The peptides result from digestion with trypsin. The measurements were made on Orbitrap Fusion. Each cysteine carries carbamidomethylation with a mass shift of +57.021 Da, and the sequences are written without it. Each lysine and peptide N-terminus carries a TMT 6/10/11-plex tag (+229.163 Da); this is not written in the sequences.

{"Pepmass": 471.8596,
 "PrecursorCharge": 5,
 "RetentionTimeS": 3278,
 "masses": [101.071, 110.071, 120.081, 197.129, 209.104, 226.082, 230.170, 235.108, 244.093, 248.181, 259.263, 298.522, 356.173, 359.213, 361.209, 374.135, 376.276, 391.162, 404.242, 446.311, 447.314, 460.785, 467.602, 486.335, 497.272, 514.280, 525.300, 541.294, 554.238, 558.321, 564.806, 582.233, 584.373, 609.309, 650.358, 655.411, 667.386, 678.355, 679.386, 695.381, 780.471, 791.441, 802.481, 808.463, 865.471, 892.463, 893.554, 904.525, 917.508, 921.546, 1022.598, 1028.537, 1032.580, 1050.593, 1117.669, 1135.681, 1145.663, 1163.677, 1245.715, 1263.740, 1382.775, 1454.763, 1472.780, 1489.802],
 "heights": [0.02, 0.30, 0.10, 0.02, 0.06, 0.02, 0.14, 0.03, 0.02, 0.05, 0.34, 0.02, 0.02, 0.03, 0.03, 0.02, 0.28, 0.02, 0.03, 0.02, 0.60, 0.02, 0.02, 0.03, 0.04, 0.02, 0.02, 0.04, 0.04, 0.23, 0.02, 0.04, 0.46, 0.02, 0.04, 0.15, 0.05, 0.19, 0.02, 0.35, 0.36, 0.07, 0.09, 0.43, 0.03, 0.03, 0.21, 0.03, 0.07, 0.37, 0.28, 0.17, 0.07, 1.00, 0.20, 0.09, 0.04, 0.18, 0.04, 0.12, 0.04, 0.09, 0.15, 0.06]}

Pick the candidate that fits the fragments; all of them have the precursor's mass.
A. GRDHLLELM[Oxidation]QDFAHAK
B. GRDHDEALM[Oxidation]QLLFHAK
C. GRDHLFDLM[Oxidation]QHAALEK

A. b and y ions matched in the spectrum: 12 for A, 5 for B and 4 for C.

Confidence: 0.99
Fragment annotation:
101.07 → imm. Q
110.07 → imm. H
120.08 → imm. F
209.10 → int(AH)
230.17 → intact tag
244.09 → int(QD)
356.17 → int(FAH)
376.28 → y1
391.16 → int(QDF)
447.31 → y2
514.28 → y7-18^2
541.29 → b3-17
558.32 → b3
584.37 → y3
655.41 → y4
667.39 → a4
678.36 → b4-17
695.38 → b4
780.47 → a5
791.44 → b5-17
802.48 → y5
808.46 → b5
893.55 → a6
904.53 → b6-17
917.51 → y6
921.55 → b6
1022.60 → a7
1028.54 → y7-17
1032.58 → b7-18
1050.59 → b7
1135.68 → a8
1145.66 → b8-18
1163.68 → b8
1489.80 → b11-64